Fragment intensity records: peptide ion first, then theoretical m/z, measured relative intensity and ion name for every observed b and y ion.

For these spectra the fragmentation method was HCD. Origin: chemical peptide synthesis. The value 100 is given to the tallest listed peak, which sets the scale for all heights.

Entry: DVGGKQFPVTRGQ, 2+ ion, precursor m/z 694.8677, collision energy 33
147.076	3	y(1)
204.098	2	y(2)
215.103	11	b(2)
272.124	5	b(3)
329.146	7	b(4)
329.188	2	y(6)^2
360.199	6	y(3)
402.722	1	y(7)^2
457.241	6	b(5)
461.247	12	y(4)
466.751	1	y(8)^2
530.799	7	y(9)^2
559.309	5	y(10)^2
560.315	5	y(5)
585.299	17	b(6)
587.820	18	y(11)^2
593.322	3	b(11)^2
621.833	2	b(12)^2
637.354	13	y(12)^2
657.368	100	y(6)
732.367	10	b(7)
804.436	53	y(7)
928.489	1	b(9)
932.495	36	y(8)
1060.590	3	y(9)
1117.611	2	y(10)
1174.633	7	y(11)

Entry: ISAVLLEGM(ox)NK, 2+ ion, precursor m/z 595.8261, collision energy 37
147.113	10	y(1)
201.123	54	b(2)
261.156	55	y(2)
272.160	77	b(3)
354.173	2	y(6)^2
371.229	60	b(4)
408.191	22	y(3)
410.715	1	y(7)^2
465.213	100	y(4)
484.313	11	b(5)
539.284	1	y(10)^2
594.255	72	y(5)
597.397	1	b(6)
707.339	75	y(6)
820.423	62	y(7)
919.492	13	y(8)
990.529	11	y(9)
1077.561	15	y(10)

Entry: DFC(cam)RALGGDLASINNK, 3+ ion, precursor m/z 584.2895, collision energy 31
131.081	2	y(2)^2
147.113	17	y(1)
261.156	17	y(2)
263.103	8	b(2)
325.639	2	b(5)^2
375.199	25	y(3)
410.692	2	b(7)^2
488.283	18	y(4)
496.716	16	b(9)^2
553.258	3	b(10)^2
575.315	99	y(5)
579.234	3	b(4)
646.352	80	y(6)
650.271	19	b(5)
744.883	25	y(14)^2
759.436	9	y(7)
763.356	25	b(6)
820.377	10	b(7)
874.463	6	y(8)
877.398	10	b(8)
931.484	3	y(9)
988.506	15	y(10)
992.425	100	b(9)
1105.510	10	b(10)